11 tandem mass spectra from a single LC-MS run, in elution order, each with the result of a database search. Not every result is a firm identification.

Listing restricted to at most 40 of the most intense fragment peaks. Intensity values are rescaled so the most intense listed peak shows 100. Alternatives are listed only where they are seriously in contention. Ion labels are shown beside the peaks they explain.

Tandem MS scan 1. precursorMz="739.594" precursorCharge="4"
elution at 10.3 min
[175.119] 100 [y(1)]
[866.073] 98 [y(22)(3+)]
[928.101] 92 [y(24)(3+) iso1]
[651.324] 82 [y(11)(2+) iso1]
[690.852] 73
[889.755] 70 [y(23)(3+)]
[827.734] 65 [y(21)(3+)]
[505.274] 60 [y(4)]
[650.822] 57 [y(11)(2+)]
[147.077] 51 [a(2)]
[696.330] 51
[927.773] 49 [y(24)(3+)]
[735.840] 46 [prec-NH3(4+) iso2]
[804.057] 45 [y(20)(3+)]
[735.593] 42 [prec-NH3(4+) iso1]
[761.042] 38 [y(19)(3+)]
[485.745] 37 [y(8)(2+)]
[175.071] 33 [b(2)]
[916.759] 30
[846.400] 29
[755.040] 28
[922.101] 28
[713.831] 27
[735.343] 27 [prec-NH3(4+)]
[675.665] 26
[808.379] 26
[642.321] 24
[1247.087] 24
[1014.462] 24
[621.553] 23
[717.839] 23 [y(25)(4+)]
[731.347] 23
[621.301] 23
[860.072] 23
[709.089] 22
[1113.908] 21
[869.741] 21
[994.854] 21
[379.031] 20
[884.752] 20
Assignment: SSNADAEEKLDRSHDKSDRGHDKSDR
ID confidence: strong

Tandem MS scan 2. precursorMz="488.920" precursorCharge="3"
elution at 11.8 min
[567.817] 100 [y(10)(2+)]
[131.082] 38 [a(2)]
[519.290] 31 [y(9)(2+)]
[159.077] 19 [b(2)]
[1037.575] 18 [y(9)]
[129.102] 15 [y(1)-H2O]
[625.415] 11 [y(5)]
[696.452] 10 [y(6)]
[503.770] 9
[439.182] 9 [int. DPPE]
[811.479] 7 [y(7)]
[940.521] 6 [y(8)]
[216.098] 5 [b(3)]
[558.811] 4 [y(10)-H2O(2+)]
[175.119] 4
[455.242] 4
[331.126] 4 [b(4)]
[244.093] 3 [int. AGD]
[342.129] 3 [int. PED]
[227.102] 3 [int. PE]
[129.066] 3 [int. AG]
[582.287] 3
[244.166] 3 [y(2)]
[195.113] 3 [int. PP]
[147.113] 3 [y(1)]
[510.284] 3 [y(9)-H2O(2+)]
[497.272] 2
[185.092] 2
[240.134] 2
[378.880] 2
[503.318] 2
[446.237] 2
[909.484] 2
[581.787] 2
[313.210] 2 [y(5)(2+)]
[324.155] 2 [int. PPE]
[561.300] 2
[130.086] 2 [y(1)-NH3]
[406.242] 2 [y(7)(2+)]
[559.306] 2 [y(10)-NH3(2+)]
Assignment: SAGDPPEDAPKRPK
ID confidence: very strong

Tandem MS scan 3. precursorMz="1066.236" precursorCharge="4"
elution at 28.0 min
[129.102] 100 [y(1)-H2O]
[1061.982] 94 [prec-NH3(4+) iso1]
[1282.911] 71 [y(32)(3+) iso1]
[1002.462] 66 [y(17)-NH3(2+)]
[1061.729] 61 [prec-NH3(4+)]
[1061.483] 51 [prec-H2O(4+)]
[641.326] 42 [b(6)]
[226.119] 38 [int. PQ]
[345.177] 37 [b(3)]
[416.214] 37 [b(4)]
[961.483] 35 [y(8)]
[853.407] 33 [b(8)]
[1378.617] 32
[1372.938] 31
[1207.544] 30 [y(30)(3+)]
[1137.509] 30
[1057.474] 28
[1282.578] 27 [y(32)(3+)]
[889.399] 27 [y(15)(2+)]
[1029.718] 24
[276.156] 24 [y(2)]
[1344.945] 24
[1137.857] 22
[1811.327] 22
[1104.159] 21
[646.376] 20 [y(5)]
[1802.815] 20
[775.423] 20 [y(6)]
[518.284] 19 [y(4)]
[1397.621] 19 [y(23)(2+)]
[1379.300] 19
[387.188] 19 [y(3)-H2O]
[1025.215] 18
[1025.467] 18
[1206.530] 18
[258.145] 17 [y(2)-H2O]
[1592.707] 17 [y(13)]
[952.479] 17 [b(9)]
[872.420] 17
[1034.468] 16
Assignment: KTDAPQPDVKEEEEEKEEEKDKGDEEEEGEEKLEEK via the M+1 peak
ID confidence: strong

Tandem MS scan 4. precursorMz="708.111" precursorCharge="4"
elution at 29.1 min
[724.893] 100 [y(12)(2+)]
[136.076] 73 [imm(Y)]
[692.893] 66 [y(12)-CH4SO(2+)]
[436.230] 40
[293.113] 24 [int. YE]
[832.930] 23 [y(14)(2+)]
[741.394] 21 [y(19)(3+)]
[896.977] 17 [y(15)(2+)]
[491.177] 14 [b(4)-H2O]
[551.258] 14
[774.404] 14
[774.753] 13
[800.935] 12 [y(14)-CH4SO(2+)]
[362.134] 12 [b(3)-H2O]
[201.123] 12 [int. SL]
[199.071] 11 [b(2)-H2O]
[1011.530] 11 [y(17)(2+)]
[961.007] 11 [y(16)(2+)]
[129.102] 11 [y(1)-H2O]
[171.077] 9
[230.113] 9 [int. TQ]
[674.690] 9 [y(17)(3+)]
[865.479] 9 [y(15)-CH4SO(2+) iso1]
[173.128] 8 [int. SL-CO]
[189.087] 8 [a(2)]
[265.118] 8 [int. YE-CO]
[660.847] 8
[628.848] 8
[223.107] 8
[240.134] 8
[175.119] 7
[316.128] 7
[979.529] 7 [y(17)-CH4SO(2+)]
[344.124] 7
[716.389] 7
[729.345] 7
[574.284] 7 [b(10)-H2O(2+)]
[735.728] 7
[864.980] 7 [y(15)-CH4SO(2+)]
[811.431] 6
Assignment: ESYEVSLTQKTDPSVRPM[Oxidation]HERVPK
ID confidence: strong

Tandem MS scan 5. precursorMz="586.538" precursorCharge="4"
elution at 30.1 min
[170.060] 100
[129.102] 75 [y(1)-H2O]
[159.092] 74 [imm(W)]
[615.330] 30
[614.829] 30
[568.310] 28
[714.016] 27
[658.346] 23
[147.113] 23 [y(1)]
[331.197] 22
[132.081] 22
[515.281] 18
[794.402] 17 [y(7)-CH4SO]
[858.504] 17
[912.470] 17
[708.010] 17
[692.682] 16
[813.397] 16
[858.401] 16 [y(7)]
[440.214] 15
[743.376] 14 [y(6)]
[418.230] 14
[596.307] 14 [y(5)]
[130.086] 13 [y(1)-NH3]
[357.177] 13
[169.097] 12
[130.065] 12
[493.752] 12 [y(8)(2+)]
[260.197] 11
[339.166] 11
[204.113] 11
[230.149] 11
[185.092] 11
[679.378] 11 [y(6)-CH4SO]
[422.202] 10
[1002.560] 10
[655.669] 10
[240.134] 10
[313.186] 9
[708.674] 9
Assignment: WQDEDGKKQLEKDFSSM[Oxidation]KK
ID confidence: strong

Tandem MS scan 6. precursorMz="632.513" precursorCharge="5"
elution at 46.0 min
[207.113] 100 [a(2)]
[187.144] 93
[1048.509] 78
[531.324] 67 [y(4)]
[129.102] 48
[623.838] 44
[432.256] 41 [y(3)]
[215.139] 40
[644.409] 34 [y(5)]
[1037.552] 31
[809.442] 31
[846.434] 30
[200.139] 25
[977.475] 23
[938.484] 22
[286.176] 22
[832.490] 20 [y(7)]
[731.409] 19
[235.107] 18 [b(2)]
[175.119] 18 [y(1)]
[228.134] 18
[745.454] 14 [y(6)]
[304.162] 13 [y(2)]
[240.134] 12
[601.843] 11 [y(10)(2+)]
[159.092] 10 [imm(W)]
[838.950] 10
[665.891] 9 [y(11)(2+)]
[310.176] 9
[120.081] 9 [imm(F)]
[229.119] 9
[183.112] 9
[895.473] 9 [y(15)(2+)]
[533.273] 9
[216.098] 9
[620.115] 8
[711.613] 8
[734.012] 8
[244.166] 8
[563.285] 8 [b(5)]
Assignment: SFEKAKESWEM[Oxidation]NSEEKLEQSTIVKER
ID confidence: strong

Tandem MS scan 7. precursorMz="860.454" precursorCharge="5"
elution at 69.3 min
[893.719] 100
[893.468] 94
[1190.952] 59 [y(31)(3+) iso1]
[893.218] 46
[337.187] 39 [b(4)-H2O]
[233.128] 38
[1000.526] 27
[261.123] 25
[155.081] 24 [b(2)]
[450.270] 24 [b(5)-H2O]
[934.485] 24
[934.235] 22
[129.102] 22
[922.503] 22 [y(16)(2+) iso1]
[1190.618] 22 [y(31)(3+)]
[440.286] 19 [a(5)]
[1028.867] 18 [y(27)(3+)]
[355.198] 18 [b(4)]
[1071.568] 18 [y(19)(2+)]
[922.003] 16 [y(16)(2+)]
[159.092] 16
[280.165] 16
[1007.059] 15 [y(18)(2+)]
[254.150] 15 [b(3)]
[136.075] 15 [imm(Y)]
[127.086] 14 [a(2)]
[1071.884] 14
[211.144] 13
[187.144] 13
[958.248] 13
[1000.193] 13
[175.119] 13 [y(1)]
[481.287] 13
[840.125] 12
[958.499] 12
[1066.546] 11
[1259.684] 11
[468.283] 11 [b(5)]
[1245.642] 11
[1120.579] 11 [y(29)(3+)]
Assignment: GPVTIPYPLFQSHVEDLYVEGLPEGIPFRRPSTYGIPR via the M+1 peak
ID confidence: moderate
Next best: GPVTIPYPLFQ[Deamidated]SHVEDLYVEGLPEGIPFRRPSTYGIPR, very weak
A deamidated peptide is hard to tell from a heavier isotope of the unmodified one.

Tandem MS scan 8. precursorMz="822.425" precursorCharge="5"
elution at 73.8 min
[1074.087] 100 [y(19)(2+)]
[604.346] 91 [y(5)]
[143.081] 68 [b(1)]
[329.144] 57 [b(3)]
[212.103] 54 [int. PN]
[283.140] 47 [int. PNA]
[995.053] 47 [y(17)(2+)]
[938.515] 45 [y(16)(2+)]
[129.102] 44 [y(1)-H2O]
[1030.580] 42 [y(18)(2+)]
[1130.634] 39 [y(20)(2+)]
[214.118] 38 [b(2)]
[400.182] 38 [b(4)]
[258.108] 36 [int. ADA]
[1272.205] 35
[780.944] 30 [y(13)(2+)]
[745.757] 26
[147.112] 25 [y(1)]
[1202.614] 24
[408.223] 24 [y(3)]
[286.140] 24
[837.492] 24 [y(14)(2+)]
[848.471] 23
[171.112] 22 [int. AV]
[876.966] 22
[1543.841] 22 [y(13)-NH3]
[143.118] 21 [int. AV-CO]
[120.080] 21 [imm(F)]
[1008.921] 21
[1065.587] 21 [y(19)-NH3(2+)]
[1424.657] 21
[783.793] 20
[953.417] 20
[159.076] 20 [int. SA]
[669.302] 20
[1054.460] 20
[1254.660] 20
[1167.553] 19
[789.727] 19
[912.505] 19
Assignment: [Carbamyl]-VADALTNAVAHVDDMPNALSALSDLHAHKLRVDPVNFK
ID confidence: strong

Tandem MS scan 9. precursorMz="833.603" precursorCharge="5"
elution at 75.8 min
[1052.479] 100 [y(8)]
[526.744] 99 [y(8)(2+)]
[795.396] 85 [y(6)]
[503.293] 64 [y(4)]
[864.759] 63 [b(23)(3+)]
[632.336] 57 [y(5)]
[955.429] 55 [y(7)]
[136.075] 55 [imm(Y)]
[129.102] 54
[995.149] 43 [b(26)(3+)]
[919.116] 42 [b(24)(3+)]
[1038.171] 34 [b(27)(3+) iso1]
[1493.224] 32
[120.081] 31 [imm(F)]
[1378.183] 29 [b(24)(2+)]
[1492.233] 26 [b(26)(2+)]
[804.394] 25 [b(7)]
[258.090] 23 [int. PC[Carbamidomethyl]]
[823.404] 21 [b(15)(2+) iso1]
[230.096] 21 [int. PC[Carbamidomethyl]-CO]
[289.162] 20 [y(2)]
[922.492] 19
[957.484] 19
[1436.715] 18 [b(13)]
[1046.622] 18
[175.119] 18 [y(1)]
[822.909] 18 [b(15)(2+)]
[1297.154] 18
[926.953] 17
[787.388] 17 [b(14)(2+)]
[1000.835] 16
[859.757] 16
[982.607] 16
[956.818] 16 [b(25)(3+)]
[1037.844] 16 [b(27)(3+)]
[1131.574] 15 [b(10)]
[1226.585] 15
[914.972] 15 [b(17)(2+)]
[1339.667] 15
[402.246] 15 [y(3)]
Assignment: KFDLGQDVIDFTGHALALYRTDDYLDQPC[Carbamidomethyl]YETINR via the M+1 peak
ID confidence: strong

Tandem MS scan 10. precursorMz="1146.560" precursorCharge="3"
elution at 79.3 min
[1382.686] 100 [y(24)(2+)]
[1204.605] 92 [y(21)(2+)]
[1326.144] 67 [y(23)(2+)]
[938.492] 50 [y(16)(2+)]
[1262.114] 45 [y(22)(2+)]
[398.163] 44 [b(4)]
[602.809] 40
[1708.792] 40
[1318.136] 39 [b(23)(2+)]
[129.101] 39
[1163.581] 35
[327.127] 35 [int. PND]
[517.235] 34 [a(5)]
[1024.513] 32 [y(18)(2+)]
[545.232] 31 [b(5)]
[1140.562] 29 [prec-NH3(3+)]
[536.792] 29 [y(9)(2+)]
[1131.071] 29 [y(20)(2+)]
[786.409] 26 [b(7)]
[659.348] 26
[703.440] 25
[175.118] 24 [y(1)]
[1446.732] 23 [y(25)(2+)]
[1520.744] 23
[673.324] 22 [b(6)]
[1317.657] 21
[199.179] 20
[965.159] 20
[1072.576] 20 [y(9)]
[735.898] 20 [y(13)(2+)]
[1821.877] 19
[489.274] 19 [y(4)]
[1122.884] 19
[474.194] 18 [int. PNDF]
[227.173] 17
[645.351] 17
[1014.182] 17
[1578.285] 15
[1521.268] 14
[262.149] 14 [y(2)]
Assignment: APNDFKLQDFNVGDYIEAVLDRNLAENISR via the M+1 peak
ID confidence: strong

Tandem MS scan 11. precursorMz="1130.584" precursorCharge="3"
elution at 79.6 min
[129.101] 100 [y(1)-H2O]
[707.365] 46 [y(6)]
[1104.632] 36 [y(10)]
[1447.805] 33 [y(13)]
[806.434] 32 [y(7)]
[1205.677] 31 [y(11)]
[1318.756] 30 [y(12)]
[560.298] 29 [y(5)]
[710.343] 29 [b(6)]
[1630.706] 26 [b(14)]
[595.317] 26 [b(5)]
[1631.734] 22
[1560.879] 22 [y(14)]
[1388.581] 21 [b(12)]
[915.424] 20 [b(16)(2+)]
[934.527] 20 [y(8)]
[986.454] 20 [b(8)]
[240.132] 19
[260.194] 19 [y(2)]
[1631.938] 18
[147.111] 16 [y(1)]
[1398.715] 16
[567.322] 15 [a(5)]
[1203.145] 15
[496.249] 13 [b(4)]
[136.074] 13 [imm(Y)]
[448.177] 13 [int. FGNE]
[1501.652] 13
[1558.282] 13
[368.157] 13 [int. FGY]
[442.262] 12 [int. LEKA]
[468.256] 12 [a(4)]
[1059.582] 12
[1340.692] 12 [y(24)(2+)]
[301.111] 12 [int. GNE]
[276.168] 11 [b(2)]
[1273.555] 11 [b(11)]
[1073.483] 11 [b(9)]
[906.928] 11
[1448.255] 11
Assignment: KFGYVDFESAEDLEKALELTGLKVFGNEIK
ID confidence: very strong

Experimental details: Biological source: Homo sapiens. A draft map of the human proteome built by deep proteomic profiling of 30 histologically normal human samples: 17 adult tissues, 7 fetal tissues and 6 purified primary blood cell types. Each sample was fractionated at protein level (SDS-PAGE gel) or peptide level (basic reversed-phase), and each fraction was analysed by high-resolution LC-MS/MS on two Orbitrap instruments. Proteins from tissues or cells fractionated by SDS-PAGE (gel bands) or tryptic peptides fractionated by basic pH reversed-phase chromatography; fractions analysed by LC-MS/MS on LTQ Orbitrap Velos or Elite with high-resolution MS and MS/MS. Sample conditions: clinical group: histologically normal; time: fetal; material: ovary; extract: basic reversed-phase peptide fractionation; method: basic reversed-phase fractionation, LTQ Orbitrap Elite; fraction: 02. Digestion was done with trypsin. The spectra were recorded with HCD fragmentation.